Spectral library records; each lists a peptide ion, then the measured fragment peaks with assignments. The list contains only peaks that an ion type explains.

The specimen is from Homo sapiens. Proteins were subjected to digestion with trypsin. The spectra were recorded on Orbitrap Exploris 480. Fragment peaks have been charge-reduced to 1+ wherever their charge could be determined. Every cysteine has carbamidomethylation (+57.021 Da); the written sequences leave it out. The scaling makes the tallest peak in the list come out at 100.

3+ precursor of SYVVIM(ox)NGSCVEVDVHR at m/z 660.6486
<pre>
110.071;15 = Imm-H
136.075;46 = Imm-Y
175.119;41 = y1
223.107;100 = a2
251.102;76 = b2
262.085;14 = int M(ox)N
350.171;38 = b3
411.245;23 = y3
526.272;27 = y4
625.339;15 = y5
709.813;15 = y12^2
754.386;54 = y6
853.453;20 = y7
1013.487;14 = y8
1100.510;15 = y9
1157.543;27 = y10
1271.586;18 = y11
</pre>
Confidence in the match: very high